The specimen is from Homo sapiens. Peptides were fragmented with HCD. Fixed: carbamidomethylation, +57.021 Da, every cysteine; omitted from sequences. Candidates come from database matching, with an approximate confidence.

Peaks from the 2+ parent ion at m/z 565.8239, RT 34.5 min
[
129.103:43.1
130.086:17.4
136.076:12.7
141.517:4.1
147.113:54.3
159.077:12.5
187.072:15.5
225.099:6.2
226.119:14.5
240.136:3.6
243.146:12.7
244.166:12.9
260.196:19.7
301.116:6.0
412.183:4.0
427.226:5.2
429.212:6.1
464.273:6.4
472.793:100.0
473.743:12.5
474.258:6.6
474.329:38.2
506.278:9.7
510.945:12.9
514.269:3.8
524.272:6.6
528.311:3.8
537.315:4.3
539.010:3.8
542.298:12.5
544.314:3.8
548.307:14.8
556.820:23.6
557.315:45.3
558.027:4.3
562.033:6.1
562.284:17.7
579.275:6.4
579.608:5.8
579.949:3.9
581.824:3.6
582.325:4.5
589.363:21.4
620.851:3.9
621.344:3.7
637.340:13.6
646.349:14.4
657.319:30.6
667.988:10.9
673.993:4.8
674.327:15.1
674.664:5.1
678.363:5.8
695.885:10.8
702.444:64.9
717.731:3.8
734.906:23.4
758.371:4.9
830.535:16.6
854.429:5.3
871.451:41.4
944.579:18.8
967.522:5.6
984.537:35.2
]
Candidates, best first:
* GENKLDTLIK - 0.99
Modifications: none
Chemical formula: C49H87N13O17
Monoisotopic mass: 1129.6343 Da
Precursor error: -0.9 ppm
From protein: Ankyrin repeat and MYND domain-containing protein 2 (ANKMY2, Q8IV38)
Location: 239-248
Organism: Homo sapiens
Observed mass: 1129.633 Da
Stretches of unproven order: none
Peak assignments: 129.103 y1-18, 130.086 y1-17, 147.113 y1, 159.077 a2, 187.072 b2, 243.146 internal-NK, 260.196 y2, 301.116 b3, 412.183 b4-17, 427.226 b8-18^2+, 429.212 b4, 464.273 y8-17^2+, 472.793 y8^2+, 474.329 y4, 528.311 y9-18^2+, 537.315 y9^2+, 542.298 b5, 556.820 prec-18^2+, 557.315 prec-17^2+, 589.363 y5, 657.319 b6, 702.444 y6, 758.371 b7, 830.535 y7, 854.429 b8-17, 871.451 b8, 944.579 y8, 967.522 b9-17, 984.537 b9